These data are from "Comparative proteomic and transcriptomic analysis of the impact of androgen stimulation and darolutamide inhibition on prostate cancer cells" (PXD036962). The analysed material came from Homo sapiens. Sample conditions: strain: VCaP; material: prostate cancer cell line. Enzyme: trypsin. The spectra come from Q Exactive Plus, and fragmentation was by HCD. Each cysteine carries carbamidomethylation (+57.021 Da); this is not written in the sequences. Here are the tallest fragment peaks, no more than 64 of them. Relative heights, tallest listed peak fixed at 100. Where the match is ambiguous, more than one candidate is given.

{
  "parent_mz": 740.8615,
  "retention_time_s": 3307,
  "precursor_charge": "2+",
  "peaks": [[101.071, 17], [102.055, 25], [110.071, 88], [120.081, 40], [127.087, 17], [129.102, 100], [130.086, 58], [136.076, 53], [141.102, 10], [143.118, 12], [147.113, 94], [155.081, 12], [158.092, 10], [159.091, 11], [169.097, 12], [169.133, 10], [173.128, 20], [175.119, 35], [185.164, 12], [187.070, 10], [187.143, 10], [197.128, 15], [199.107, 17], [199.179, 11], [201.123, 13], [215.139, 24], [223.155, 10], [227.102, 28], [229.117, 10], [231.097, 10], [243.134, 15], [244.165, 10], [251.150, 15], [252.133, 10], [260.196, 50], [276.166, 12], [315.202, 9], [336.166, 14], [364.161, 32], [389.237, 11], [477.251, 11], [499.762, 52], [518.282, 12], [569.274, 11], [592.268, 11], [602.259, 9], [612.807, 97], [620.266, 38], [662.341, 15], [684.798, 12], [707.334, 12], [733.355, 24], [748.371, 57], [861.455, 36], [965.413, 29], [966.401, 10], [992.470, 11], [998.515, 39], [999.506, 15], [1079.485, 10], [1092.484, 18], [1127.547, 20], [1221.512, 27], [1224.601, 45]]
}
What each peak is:
mz,ion
147.113,y1 +K
260.196,y2 +L
389.237,y3 +E
518.282,y4 +E
748.371,y6 +TE
861.455,y7 +I
998.515,y8 +H
499.762,y8++
1127.547,y9 +E
1224.601,y10 +P
612.807,y10++
662.341,y11++ +V
620.266,b5
733.355,b6 +I
1092.484,b9 +TEE
1221.512,b10 +E
129.102,y1-H2O
130.086,y1-NH3
602.259,b5-H2O
229.117,a2
592.268,a5
169.133,internal VP-CO
187.143,internal IT-CO
197.128,internal VP
199.107,internal PE-CO
215.139,internal IT
223.155,internal HI-CO
227.102,internal PE
231.097,internal TE
243.134,internal EL
251.150,internal HI
364.161,internal PEH
707.334,internal PEHITE
102.055,imm E
110.071,imm H
Putative peptide: (fo)-EVPEHITEEELK
Assignment confidence: high
Lower-ranked matches: nothing close
PTMs: formylation on the N-terminus | Monoisotopic mass: 1479.7093 Da | Precursor error: -0.6 ppm | Share of listed intensity explained: 71% | Cleavages seen: 10 of 11 | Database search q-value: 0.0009 | Protein match: tRNA methyltransferase 10 homolog C (TRMT10C, Q7L0Y3) | Measured neutral mass: 1479.708 Da | Residues the ladder does not order: T7-E8